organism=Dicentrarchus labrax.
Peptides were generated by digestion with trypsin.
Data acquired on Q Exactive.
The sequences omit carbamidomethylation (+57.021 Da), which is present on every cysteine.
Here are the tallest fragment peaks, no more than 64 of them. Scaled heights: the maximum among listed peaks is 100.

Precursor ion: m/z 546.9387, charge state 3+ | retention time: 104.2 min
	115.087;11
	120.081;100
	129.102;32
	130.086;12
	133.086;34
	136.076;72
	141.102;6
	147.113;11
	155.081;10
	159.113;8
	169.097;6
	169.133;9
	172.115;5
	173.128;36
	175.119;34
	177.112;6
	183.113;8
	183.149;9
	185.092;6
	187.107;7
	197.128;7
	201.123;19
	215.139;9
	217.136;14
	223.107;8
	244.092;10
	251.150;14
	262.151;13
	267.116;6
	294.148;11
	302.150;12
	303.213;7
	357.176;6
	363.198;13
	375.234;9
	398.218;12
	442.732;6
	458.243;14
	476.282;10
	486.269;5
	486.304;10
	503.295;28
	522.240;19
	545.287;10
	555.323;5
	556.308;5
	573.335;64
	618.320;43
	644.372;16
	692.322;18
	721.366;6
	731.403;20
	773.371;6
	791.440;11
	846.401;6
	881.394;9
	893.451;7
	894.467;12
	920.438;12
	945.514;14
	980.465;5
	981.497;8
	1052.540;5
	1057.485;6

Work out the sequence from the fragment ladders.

The precursor at m/z 546.9387, charge 3+, has a neutral mass of 1637.794 Da.

From the C-terminus, the y series, with water plus one proton (19.018) as its origin:
y1 175.119: +156.101 = R
y2 262.151: +87.032 = S
y3 375.234: +113.083 = L/I
y4 503.295: +128.061 = Q
y5 618.320: +115.025 = D
y6 731.403: +113.083 = L/I
y7 894.467: +163.064 = Y
y8 981.497: +87.030 = S
y9 1052.540: +71.043 = A
Subtract the last y ion from the whole peptide (MH+): 586.26 = an unresolved gap

Putting the steps together: <gap 586.26>ASYLDQLSR. This is not a full sequence. I and L are not distinguished.

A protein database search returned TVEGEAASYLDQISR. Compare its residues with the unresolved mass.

586.26 Da is TVEGEA, whose residues add up to 586.260.
The peptide's calculated mass is 1637.790 Da.

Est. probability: 99%
Explained peaks:
- y1, 175.119
- y2, 262.151
- y3, 375.234
- y4, 503.295
- y5, 618.320
- y6, 731.403
- y7, 894.467
- y8, 981.497
- y9, 1052.540
- b2, 201.123
- y4-NH3, 486.269
- b2-H2O, 183.113
- a2, 173.128
- int(LDQ), 357.176
- Imm-Y, 136.076